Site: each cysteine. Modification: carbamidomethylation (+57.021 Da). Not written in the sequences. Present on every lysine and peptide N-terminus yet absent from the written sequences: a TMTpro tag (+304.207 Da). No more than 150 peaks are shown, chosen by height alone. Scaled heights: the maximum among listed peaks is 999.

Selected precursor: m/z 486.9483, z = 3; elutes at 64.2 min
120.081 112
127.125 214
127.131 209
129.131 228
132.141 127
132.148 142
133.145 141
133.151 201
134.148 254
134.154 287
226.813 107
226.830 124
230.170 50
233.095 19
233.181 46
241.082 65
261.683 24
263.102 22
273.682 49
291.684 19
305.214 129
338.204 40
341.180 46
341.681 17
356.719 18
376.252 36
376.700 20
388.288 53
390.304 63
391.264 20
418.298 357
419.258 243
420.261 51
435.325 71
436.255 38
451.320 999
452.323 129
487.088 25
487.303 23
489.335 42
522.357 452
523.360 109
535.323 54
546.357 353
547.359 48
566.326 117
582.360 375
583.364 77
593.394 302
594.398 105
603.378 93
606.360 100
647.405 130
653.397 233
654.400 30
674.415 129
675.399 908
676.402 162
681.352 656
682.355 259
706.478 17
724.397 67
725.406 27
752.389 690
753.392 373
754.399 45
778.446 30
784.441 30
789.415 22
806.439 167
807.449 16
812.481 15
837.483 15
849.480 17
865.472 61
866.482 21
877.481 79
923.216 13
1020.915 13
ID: LQEMAMK, probability 0.99
Chemical formula: C51[13C]14H113N11[15N]4O17S2; Calculated mass: 1457.8231 Da; Precursor error: -0.0 ppm; Share of listed intensity explained: 55%; From protein: Peptidyl-prolyl cis-trans isomerase (fkpA, Q6MK44); Residues: 83-89; Taxon: Bdellovibrio bacteriovorus; Order not shown by the fragments: none
Assigned peaks: 451.320 (y1); 675.399 (b3); 582.360 (y2); 418.298 (b1); 546.357 (b2); 134.154 (reporter ion); 134.148 (reporter ion); 653.397 (y3); 129.131 (reporter ion); 127.125 (reporter ion); 127.131 (reporter ion); 133.151 (reporter ion); 806.439 (b4); 676.402 (b3 13C); 132.148 (reporter ion); 133.145 (reporter ion); 647.405 (a3); 305.214 (intact tag); 452.323 (y1 13C); 132.141 (reporter ion); 877.481 (b5); 583.364 (y2 13C); 390.304 (a1); 547.359 (b2 13C); 654.400 (y3 13C); 784.441 (y4); 778.446 (a4); 789.415 (b4-NH3); 291.684 (y2²⁺); 849.480 (a5); 807.449 (b4 13C)

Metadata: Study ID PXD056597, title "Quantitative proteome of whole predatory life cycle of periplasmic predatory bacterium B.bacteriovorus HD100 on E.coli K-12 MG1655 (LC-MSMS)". This one is from Bdellovibrio bacteriovorus HD100. Recorded for this sample: strain: HD100 and K-12 MG1655; material: cell pellet; genotype: wild type; medium: Ca/HEPES buffer. The peptides result from digestion with trypsin. The experiment used Orbitrap Fusion Lumos as its mass spectrometer.